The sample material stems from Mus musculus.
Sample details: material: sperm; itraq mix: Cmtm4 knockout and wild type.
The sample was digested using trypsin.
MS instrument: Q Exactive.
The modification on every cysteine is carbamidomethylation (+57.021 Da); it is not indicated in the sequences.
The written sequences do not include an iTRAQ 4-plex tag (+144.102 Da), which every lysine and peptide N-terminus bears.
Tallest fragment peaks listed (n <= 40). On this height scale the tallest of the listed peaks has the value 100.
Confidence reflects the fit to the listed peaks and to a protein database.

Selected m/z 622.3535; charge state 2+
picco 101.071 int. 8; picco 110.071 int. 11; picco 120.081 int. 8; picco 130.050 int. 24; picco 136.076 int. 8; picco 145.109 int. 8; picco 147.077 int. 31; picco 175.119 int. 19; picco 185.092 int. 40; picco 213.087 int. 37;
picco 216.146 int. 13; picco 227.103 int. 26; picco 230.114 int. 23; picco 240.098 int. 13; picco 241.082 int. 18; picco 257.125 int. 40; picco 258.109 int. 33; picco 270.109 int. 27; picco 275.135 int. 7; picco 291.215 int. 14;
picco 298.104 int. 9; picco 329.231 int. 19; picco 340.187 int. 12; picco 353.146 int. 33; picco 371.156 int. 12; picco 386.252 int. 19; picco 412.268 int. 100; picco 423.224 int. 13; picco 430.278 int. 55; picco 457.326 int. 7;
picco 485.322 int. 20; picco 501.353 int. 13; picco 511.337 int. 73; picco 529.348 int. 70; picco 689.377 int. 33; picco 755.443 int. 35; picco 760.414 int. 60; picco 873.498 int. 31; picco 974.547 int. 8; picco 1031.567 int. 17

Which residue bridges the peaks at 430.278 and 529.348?
The two peaks differ by 99.070; this matches valine (V), residue mass 99.068.

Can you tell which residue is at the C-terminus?
The residue is glutamine (Q).

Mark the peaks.
y_1 +Q	147.077
y_2 +Q	275.135
b_1 +A	216.146
b_2 +L	329.231
b_3 +T	430.278
b_4 +V	529.348
b_6 +PE	755.443
y_1-NH3	130.050
y_2-H2O	257.125
y_2-NH3	258.109
b_3-H2O	412.268
b_4-H2O	511.337
a_4	501.353
int. PE	227.103
int. TQ	230.114
int. PEL	340.187
immonium Q	101.071
intact tag	145.109

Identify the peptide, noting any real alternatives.
1. ALTVPELTQQ [0.99]

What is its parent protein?
Tubulin beta-3 chain (Tubb3, Q9ERD7), residues 283 to 292; the same sequence is also encoded elsewhere (other genes: 6).

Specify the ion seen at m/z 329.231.
You are looking at b_2 at m/z 329.231, which corresponds to the first 2 residues (AL), charge 1+.